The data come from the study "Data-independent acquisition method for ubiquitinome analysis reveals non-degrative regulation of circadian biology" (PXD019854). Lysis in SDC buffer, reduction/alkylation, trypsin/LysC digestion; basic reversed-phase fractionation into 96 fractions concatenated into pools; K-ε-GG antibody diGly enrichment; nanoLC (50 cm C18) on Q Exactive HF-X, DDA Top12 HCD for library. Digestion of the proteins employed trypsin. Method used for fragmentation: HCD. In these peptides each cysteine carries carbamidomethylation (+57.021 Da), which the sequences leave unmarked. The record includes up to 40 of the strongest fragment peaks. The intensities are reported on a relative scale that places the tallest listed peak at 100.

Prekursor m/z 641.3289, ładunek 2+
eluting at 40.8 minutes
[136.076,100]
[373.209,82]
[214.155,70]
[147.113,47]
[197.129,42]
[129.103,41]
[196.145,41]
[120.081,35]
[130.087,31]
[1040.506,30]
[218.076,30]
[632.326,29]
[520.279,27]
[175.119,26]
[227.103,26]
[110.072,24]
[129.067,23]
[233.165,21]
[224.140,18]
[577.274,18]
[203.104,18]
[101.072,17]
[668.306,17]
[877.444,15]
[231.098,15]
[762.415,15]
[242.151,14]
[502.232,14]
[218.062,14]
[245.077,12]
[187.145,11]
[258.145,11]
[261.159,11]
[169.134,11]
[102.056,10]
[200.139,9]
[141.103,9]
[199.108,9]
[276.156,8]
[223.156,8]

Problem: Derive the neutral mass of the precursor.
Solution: Evaluating 2 × (m/z − 1.00728) gives 1280.643 Da.

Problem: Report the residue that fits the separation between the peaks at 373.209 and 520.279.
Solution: gap=147.070; residue=phenylalanine (F); residue mass=147.068

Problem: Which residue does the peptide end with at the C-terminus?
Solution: K = lysine.

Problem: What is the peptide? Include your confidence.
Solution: QIYDK[GG]FPEK
Confidence: 99%

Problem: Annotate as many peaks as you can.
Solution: 147.113 is y1 | 276.156 is y2 | 373.209 is y3 | 520.279 is y4 | 762.415 is y5 | 877.444 is y6 | 1040.506 is y7 | 242.151 is b2 | 129.103 is y1-H2O | 130.087 is y1-NH3 | 258.145 is y2-H2O | 224.140 is b2-H2O | 502.232 is b4-H2O | 101.072 is a1 | 214.155 is a2 | 632.326 is p-H2O(2+) | 199.108 is internal PE-CO | 227.103 is internal PE | 668.306 is internal YDK[GG]F | 102.056 is imm. E | 120.081 is imm. F | 136.076 is imm. Y

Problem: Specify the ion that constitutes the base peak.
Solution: m/z 136.076 is identified as imm. Y, representing the immonium ion of tyrosine.

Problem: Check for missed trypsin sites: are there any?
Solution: Missed cleavages: none.